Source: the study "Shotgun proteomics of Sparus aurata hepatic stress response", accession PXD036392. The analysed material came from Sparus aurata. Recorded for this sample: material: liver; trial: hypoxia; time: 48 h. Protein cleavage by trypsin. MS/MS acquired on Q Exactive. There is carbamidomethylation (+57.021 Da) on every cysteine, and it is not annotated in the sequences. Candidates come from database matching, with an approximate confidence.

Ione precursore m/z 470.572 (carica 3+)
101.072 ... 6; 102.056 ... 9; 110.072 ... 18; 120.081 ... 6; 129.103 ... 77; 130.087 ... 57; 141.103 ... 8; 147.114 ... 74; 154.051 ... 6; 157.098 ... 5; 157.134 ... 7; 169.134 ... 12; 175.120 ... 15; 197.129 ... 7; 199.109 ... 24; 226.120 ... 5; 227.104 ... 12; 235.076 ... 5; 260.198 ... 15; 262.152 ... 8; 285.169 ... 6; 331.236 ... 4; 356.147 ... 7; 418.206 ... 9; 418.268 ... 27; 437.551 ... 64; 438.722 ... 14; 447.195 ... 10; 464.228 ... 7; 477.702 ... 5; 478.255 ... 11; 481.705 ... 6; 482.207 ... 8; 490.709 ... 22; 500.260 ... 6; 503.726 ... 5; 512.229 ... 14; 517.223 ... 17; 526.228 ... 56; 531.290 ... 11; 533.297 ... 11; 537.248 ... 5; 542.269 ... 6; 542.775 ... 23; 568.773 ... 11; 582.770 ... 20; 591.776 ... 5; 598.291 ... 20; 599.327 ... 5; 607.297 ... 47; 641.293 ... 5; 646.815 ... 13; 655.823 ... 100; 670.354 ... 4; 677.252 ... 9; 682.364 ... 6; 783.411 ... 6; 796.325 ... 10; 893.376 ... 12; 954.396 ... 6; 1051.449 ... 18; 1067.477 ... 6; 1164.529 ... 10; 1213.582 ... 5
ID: VPEEERHDSALK
Confidence in the match: 99%
Modified residues: none
Calculated monoisotopic mass: 1408.6947 Da
Matched intensity: 62%
Bond coverage: 10 of 11
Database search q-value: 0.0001
Neutral mass: 1408.694 Da
Order not fixed by the main ion series: E5-R6
Marked peaks: 655.823 y11^2+; 129.103 y1-H2O; 147.114 y1; 437.551 y11^3+; 130.087 y1-NH3; 607.297 y10^2+; 418.268 y4; 199.109 internal-PE-CO; 542.775 y9^2+; 598.291 y10-H2O^2+; 110.072 imm. H; 260.198 y2; 646.815 y11-H2O^2+; 227.104 internal-PE; 169.134 a2; 478.255 y8^2+; 533.297 y5; 102.056 imm. E; 356.147 internal-PEE; 197.129 b2; 641.293 internal-PEEER; 1213.582 y10; 670.354 y6; 331.236 y3